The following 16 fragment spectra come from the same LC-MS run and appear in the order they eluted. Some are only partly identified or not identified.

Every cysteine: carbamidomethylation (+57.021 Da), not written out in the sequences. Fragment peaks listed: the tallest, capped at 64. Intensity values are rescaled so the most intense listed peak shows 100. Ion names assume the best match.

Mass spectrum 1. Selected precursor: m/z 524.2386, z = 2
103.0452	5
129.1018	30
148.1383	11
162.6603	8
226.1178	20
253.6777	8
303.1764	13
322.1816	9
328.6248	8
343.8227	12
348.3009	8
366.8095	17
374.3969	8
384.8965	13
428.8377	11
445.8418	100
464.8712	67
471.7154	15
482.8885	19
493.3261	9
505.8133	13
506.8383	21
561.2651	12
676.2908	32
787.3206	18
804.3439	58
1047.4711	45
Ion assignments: 303.1764 y2, 561.2651 y4, 676.2908 y5, 804.3439 y6, 787.3206 y6-NH3, 226.1178 b2-H2O, 1047.4711 prec
Best hit: DKQDEEQR (probable)
PTMs: none; Molecular formula: C40H66N14O19; Explained intensity: 34%; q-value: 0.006

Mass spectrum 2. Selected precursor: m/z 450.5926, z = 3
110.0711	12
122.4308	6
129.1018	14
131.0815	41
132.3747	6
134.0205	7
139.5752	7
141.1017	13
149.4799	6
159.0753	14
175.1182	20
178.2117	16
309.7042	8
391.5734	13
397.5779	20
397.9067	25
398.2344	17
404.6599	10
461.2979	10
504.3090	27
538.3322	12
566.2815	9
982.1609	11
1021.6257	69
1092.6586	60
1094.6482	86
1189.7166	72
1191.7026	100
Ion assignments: -
Best hit: no peptide assigned

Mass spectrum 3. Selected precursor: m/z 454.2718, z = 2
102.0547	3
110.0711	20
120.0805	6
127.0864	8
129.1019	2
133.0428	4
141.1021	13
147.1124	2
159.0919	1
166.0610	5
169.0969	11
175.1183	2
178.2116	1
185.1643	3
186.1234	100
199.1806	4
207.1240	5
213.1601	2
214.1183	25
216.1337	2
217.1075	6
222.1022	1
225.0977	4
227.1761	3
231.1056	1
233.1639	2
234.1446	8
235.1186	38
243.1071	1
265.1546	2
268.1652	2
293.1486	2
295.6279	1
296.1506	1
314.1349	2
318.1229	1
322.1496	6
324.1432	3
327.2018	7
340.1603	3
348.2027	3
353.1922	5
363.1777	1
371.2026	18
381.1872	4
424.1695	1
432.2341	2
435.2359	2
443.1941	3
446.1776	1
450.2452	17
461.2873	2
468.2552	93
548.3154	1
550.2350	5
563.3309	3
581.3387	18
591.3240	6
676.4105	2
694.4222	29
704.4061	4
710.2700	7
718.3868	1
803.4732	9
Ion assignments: -
Best hit: unidentified

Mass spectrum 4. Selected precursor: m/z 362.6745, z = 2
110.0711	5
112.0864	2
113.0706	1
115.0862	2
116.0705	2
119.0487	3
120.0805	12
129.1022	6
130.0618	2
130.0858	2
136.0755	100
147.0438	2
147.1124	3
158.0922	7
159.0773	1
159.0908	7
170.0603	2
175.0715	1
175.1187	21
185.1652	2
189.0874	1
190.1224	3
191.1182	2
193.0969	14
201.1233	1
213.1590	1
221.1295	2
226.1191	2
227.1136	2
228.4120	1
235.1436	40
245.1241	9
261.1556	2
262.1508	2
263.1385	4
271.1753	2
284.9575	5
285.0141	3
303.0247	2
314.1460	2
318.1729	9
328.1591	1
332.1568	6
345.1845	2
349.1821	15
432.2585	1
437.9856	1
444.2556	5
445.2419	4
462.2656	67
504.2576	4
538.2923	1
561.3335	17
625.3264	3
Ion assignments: -
Best hit: no peptide assigned

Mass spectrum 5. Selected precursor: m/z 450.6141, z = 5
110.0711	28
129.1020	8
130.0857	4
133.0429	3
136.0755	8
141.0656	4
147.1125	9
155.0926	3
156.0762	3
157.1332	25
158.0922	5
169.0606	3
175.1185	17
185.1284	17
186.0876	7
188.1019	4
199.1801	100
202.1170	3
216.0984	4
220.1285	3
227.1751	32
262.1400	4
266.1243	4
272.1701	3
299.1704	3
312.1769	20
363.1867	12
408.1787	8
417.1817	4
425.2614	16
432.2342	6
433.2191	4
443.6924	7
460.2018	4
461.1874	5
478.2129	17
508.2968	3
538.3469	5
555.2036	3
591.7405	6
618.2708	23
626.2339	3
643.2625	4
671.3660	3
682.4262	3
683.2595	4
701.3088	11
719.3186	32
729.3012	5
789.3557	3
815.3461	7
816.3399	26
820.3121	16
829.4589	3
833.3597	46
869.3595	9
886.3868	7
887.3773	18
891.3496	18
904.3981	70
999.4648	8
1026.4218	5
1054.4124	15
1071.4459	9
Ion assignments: -
Best hit: not identified

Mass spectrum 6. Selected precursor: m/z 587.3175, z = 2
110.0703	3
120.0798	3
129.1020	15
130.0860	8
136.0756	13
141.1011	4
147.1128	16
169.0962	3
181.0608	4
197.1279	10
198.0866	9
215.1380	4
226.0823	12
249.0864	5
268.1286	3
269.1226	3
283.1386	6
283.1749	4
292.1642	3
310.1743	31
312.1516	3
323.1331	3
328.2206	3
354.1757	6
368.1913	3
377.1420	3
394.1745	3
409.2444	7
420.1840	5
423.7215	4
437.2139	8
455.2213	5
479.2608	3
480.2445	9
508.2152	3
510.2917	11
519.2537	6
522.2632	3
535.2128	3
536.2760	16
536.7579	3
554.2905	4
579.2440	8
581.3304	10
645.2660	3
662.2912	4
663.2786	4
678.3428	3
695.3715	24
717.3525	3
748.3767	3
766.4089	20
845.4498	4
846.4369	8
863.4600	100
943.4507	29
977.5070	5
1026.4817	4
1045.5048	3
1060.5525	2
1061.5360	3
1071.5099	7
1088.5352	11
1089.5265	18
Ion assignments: -
Best hit: unknown

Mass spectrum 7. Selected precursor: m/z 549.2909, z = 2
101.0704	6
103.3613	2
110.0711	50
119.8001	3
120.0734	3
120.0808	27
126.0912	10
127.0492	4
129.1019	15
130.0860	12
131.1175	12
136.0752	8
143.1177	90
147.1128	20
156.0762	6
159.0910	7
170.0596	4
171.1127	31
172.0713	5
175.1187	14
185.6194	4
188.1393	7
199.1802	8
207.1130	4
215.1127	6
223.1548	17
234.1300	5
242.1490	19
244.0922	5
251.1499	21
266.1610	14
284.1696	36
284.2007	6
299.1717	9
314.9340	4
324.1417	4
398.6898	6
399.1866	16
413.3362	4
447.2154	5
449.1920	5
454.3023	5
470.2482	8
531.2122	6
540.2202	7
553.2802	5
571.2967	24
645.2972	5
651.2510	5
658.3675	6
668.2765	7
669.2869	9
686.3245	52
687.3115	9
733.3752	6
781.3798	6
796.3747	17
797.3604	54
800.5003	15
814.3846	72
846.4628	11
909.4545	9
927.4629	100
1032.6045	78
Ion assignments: -
Best hit: none found

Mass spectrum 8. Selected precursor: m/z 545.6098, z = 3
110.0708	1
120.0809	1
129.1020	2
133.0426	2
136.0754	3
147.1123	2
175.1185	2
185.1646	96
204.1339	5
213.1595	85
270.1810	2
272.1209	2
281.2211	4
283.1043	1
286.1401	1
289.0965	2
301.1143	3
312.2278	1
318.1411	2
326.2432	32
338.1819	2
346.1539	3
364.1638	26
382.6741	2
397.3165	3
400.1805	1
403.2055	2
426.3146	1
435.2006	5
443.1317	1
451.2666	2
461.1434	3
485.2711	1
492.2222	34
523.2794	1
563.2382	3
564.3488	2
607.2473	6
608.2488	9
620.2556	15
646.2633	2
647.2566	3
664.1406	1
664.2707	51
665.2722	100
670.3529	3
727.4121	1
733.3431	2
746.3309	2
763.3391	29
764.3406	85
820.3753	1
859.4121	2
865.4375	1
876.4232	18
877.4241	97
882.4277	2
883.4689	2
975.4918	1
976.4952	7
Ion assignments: -
Best hit: unknown

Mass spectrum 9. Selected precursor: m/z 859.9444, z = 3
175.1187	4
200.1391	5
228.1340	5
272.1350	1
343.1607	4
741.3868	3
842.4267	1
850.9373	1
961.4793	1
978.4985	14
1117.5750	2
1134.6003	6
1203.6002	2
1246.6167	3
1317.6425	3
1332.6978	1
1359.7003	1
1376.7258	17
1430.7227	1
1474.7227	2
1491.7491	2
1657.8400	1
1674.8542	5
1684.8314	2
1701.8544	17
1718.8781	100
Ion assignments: -
Best hit: unknown

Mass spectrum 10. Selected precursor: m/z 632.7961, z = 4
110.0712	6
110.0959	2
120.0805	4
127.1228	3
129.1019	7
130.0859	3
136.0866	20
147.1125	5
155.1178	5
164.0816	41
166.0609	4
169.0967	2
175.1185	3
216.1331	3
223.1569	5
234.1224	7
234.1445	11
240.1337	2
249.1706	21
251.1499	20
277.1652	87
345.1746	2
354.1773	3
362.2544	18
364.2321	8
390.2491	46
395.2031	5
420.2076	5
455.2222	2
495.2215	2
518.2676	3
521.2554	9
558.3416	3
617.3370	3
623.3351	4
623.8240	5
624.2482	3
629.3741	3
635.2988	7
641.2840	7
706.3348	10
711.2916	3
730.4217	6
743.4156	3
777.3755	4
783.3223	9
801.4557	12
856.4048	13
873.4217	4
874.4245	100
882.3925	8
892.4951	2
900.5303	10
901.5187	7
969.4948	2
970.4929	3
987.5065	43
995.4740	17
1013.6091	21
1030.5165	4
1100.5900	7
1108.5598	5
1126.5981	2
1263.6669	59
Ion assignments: -
Best hit: no reliable match
Some peaks fit a peptide that may have been co-isolated: LHLVALVGTQGR (2+), giving 175.1185 y1, 251.1499 b2, 364.2321 b3, 518.2676 y5, 617.3370 y6, 730.4217 y7, 801.4557 y8, 900.5303 y9, 1013.6091 y10

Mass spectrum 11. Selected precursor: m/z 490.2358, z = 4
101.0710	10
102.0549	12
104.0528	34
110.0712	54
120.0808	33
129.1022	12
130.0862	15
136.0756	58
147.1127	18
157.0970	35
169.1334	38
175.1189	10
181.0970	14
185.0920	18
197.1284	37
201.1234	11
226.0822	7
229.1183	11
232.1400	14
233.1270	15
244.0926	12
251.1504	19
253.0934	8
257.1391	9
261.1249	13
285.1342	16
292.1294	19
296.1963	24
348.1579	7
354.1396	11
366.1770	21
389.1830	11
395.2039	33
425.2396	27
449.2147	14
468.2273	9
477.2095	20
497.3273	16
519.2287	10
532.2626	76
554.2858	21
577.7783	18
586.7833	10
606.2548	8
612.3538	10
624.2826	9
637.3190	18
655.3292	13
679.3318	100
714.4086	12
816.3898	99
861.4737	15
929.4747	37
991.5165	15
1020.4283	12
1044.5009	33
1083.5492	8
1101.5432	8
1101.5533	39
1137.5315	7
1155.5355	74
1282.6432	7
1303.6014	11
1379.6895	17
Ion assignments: -
Best hit: not identified

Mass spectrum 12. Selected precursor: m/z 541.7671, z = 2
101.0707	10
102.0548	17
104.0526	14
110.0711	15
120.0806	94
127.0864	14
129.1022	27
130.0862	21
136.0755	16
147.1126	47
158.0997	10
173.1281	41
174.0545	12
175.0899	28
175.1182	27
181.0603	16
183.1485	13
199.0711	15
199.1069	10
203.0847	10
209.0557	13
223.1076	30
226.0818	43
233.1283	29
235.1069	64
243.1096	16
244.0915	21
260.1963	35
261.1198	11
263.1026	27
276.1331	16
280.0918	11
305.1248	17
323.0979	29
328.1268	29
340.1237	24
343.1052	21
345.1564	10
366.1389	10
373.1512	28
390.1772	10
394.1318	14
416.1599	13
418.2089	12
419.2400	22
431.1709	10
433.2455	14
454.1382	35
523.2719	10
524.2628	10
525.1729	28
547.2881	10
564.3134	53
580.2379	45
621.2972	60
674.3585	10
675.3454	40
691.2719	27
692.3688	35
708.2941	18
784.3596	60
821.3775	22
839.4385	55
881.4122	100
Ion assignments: -
Best hit: not identified

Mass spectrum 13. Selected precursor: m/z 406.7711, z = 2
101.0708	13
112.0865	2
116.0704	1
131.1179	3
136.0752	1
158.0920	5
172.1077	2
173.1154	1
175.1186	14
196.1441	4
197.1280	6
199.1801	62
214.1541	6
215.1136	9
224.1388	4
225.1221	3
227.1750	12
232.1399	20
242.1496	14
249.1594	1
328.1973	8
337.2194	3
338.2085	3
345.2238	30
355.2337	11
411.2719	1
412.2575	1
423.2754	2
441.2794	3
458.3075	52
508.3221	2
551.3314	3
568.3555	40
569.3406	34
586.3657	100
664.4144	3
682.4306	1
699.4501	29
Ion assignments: 175.1186 y1, 232.1399 y2, 345.2238 y3, 458.3075 y4, 586.3657 y5, 699.4501 y6, 227.1750 b2, 355.2337 b3, 158.0920 y1-NH3, 215.1136 y2-NH3, 328.1973 y3-NH3, 441.2794 y4-NH3, 569.3406 y5-NH3, 337.2194 b3-H2O, 338.2085 b3-NH3, 199.1801 a2, 214.1541 internal LQ-CO, 242.1496 internal LQ, 412.2575 internal QLLG, 101.0708 Imm-Q, 112.0865 Imm-R-NH3
Best hit: LLQLLGR (probable); LIQLLGR (outside chance)
I/L variants: identical fragment masses.
PTMs: none; Molecular formula: C37H69N11O9; Explained intensity: 84%; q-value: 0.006

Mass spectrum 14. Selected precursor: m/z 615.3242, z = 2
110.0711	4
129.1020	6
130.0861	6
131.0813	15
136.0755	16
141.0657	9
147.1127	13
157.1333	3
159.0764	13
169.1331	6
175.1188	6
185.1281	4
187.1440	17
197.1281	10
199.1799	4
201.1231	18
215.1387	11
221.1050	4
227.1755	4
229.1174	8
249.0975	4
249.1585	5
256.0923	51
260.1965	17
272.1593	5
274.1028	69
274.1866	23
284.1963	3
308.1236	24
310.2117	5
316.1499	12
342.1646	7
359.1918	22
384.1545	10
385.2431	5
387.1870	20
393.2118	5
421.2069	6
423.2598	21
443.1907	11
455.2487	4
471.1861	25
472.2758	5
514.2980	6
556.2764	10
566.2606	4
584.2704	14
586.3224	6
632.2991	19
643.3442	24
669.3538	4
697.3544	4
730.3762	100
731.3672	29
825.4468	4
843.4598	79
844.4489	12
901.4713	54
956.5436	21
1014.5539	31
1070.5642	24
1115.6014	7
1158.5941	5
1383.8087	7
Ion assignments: -
Best hit: none found

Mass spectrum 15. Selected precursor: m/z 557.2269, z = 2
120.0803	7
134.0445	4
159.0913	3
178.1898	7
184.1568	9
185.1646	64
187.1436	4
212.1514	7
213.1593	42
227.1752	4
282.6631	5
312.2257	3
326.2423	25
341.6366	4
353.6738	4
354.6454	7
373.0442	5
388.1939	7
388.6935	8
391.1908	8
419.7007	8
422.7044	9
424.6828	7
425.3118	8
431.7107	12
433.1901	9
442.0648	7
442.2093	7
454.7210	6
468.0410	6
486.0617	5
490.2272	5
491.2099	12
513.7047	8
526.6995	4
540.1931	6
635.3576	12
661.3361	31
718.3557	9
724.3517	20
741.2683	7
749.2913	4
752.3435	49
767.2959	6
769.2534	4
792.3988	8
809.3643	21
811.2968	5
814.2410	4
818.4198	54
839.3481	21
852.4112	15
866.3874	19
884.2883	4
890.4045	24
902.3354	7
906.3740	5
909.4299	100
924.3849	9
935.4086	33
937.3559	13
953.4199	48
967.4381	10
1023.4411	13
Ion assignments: -
Best hit: none found

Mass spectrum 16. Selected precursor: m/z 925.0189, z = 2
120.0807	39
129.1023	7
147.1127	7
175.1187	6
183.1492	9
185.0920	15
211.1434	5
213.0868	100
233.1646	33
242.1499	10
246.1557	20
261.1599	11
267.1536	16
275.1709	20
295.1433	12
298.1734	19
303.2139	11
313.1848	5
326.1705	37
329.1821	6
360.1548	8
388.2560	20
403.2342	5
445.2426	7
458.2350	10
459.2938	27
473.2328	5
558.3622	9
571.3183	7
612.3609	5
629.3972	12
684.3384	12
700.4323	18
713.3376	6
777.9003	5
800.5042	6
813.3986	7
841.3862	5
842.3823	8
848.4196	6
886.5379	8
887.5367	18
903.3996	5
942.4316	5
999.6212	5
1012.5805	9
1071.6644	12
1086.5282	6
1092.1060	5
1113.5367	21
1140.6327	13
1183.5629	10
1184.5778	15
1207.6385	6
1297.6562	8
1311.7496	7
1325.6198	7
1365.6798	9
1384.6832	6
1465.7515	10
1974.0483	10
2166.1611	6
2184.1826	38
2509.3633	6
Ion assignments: -
Best hit: no reliable match

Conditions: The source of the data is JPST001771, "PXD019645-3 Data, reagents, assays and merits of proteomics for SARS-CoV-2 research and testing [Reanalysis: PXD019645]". The study provides deep proteomes of cell line models used in SARS-CoV-2 research (Calu-3, Caco-2, ACE2-transfected A549, Vero E6) and follows proteome changes upon SARS-CoV-2 infection of Vero E6 cells. It also builds spectral libraries for DIA and PRM assays of viral proteins. The sample: material: cells. Protease used: trypsin. The peptides were measured on Orbitrap Fusion Lumos.